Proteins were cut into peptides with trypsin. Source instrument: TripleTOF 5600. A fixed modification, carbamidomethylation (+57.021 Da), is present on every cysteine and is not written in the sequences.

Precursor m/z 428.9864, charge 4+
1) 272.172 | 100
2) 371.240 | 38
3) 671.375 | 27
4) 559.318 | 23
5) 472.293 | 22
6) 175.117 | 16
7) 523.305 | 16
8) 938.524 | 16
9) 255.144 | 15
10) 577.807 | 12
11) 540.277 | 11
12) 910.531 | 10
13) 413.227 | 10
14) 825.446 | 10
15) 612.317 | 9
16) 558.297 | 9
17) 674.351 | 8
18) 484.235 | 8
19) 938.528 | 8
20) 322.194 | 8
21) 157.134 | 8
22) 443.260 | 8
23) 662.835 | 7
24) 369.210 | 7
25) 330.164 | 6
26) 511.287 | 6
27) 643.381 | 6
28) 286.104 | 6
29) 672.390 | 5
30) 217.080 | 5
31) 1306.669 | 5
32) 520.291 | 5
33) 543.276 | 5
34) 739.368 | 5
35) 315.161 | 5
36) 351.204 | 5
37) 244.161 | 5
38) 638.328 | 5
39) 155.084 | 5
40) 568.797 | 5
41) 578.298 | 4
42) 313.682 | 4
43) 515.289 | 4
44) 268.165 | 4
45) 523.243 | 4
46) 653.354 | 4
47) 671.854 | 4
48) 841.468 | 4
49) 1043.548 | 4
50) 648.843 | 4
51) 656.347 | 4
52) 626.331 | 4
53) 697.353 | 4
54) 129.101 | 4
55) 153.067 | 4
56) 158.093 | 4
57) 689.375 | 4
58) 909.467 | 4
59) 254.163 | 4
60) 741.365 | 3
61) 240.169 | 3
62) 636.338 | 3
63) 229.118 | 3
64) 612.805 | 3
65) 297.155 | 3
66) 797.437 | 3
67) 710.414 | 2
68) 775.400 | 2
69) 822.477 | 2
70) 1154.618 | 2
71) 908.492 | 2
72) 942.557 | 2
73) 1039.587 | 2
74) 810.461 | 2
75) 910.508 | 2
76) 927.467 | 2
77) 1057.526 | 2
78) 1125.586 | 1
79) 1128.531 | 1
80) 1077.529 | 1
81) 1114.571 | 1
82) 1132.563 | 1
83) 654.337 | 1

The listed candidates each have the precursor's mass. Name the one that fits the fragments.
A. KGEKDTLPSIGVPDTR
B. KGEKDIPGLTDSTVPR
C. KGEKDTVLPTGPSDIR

B, which is KGEKDIPGLTDSTVPR. Matched ions (b and y): 4 for A, 19 for B and 4 for C.

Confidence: 99%
Fragment ions: 158.093 = y1-NH3+, 175.117 = y1+, 217.080 = internal-TD, 229.118 = internal-DI, 254.163 = y2-H2O+, 255.144 = y2-NH3+, 268.165 = internal-IPG, 272.172 = y2+, 297.155 = b3-H2O+, 315.161 = b3+, 330.164 = internal-LTD, 371.240 = y3+, 413.227 = b8++, 443.260 = b4+, 472.293 = y4+, 511.287 = b10-H2O++, 520.291 = b10++, 540.277 = b5-H2O+, 558.297 = b5+, 559.318 = y5+, 568.797 = b11-H2O++, 577.807 = b11++, 612.317 = b12-H2O++, 612.805 = b12-NH3++, 643.381 = a6+, 653.354 = b6-H2O+, 654.337 = b6-NH3+, 656.347 = y6-H2O+, 662.835 = b13-H2O++, 671.375 = b6+, 671.854 = b13++, 674.351 = y6+, 775.400 = y7+, 825.446 = b8+, 910.531 = a9+, 938.528 = b9+, 1039.587 = b10+, 1154.618 = b11+